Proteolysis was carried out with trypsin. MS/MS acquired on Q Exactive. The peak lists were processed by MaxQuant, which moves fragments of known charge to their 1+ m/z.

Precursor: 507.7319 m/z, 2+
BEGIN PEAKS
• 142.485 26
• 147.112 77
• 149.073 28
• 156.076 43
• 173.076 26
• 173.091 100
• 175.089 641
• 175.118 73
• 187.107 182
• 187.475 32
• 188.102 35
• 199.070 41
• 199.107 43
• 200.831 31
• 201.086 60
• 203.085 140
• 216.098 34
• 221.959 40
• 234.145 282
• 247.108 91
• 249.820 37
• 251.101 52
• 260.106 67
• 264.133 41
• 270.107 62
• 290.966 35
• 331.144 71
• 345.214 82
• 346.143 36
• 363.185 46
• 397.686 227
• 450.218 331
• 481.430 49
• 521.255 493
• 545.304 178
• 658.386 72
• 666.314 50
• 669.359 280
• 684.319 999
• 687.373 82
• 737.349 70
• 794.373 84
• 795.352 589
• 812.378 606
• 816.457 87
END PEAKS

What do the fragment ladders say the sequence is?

The precursor at m/z 507.7319, charge 2+, has a neutral mass of 1013.449 Da.

y series from the C-terminal end, starting value H2O + H+ (19.018):
y1 147.112: +128.094 = K
y2 234.145: +87.033 = S
y3 363.185: +129.040 = E
y4 450.218: +87.033 = S
y5 521.255: +71.037 = A
y6 684.319: +163.064 = Y
y7 812.378: +128.059 = Q
MH+ - last y ion: 202.08 = a gap, perhaps A + M, or C + V, or D + S, or T + T

b fragments, read from the N-terminus, starting with one proton (1.007):
b2 203.085: +202.078 = a gap, perhaps A + M, or C + V, or D + S, or T + T
b3 331.144: +128.059 = Q

These singly charged ions give only part of the sequence: [202.078 Da]QYASESK.

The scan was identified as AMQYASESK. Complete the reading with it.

Gap 202.078 -> AM (202.078)
Peptide mass: 1013.449 Da (calculated).

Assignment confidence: firm
Explained peaks: 147.11 -> y1, 175.09 -> a2, 203.09 -> b2, 234.15 -> y2, 260.11 -> internal MQ, 331.14 -> b3, 363.19 -> y3, 397.69 -> y7-H2O²⁺, 450.22 -> y4, 521.26 -> y5, 666.31 -> y6-H2O, 684.32 -> y6, 794.37 -> y7-H2O, 795.35 -> y7-NH3, 812.38 -> y7